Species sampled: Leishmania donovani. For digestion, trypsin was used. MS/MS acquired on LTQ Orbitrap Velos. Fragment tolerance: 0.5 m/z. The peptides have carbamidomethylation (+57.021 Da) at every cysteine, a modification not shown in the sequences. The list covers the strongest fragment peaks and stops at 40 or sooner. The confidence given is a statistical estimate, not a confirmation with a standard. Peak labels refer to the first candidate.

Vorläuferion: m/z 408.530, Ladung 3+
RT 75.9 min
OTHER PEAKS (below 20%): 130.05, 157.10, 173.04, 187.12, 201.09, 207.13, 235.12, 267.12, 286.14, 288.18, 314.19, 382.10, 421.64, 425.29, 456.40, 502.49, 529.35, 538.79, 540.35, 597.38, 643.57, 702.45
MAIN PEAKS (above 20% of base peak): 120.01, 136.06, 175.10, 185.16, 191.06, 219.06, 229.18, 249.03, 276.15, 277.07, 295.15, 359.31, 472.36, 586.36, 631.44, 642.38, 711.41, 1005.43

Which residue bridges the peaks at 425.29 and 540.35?
Gap: 115.06 | Match: aspartate (D) | Residue mass: 115.03

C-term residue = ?
R (arginine).

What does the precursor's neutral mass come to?
It is 1222.568 Da, since (m/z − 1.00728) × 3 gives that value.

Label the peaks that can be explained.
{"a2": 191.06, "b2": 219.06, "imm. F": 120.01, "y8": 1005.43, "y6": 711.41, "y1": 175.10, "imm. Y": 136.06, "y9^2+": 538.79, "b5^2+": 314.19, "y5": 597.38, "y1-H2O": 157.10, "b2-H2O": 201.09, "b3": 382.10, "y2": 288.18, "y3": 425.29, "y7^2+": 421.64, "y4": 540.35}

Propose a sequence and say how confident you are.
FAYMNGDHLR
Confidence: 99%
Alternatives: n/a

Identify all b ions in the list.
b2, b3 and b5.

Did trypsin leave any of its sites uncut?
None were missed.